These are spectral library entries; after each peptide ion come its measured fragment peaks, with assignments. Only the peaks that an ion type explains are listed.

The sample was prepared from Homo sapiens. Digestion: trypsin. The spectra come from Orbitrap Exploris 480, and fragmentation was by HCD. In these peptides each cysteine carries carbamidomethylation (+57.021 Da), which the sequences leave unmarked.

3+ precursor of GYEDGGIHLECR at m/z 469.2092
110.07 = 20 [H immonium],
136.08 = 57 [Y immonium],
175.12 = 7 [y1+],
193.10 = 100 [a2+],
221.09 = 14 [b2+],
230.08 = 3 [int. DGG],
335.15 = 14 [y2+],
357.67 = 30 [y5++],
414.21 = 7 [y6++],
442.72 = 5 [y7++],
464.19 = 13 [y3+],
471.23 = 25 [y8++],
528.75 = 31 [y9++],
577.27 = 33 [y4+],
584.26 = 43 [y10-H2O++],
593.27 = 35 [y10++],
714.33 = 34 [y5+]
Probability correct: 0.99

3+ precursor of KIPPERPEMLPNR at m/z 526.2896
175.12 = 5 [y1+],
224.17 = 2 [b2-H2O+],
242.19 = 5 [b2+],
413.55 = 4 [y10+++],
445.90 = 36 [y11+++],
619.82 = 27 [y10++],
630.34 = 2 [y5+],
659.83 = 6 [y11-NH3++],
660.33 = 7 [y11-NH3++ 13C],
668.34 = 100 [y11++],
724.88 = 5 [y12++],
856.42 = 3 [y7+]
Probability correct: 0.99